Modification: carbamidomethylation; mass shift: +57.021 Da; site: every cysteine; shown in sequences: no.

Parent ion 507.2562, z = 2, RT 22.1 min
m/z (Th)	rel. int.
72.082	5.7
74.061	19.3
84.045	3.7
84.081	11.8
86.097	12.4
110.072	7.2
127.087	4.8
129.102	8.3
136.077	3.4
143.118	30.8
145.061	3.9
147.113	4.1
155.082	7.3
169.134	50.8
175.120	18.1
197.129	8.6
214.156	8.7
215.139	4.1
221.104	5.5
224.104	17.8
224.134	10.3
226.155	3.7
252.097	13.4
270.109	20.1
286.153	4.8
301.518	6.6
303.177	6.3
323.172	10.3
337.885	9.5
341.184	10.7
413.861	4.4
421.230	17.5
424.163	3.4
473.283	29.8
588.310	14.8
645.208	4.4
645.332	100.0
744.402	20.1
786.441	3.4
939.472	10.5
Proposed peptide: DGPVGDAVQR (99%)
Calculated mass: 1012.4938 Da
Mass error: +4.0 ppm
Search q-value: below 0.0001
Measured neutral mass: 1012.498 Da
Fragment annotation: imm V = 72.082 | imm Q-NH3 = 84.045 | internal-GP-CO = 127.087 | a2 = 145.061 | internal-GP = 155.082 | internal-PV-CO = 169.134 | y1 = 175.120 | internal-PV = 197.129 | b3-H2O = 252.097 | b3 = 270.109 | y2-NH3 = 286.153 | y2 = 303.177 | y6²⁺ = 323.172 | y8²⁺ = 421.230 | y4 = 473.283 | y5 = 588.310 | y6 = 645.332 | y7 = 744.402

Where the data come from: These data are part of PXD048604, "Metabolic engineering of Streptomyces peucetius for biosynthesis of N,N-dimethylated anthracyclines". The sample was taken from Streptomyces peucetius subsp. caesius. The peptides come from proteins digested with trypsin. Fragment spectra were generated by HCD and measured on Q Exactive HF.